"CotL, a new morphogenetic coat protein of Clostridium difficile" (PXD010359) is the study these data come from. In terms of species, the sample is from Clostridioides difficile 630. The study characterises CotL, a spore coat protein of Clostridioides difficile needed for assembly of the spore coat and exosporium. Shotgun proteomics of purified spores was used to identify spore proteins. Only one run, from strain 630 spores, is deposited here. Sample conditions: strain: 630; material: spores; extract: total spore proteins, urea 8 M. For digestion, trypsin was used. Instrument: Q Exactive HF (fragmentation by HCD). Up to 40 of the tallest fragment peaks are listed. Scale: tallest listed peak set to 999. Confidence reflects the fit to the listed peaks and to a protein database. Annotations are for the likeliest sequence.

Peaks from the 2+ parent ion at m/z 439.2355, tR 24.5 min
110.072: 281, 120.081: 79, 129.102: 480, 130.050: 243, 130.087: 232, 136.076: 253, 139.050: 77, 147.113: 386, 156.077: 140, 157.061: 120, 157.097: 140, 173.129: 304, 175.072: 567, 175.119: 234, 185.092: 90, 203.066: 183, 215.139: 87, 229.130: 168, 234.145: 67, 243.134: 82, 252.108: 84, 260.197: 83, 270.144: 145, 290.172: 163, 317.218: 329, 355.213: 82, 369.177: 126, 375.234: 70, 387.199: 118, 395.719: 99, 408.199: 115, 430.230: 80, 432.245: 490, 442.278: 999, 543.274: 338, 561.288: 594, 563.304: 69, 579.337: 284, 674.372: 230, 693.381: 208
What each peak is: 175.119: y1 +R, 442.278: y4 +PVA, 579.337: y5 +H, 290.172: y5++, 693.381: y6 +N, 395.719: y7++ +P, 185.092: b2 +SP, 229.130: y2-NH3, 157.097: a2, 430.230: parent-H2O++, 110.072: immonium H
Peptide: SPNHPVAR
Reliability: very high, 99%
Modified residues: none
Calculated monoisotopic mass: 876.4566 Da
Intensity explained: 31%
Backbone bonds with an ion: 5 of 7
Protein match: Pyruvate:ferredoxin oxidoreductase (pfo, Q183B6)
Protein positions: 209-216
Species: Clostridioides difficile
Observed mass: 876.456 Da
Specificity: one end was not made by the enzyme
Order not fixed by the main ion series: P5-A7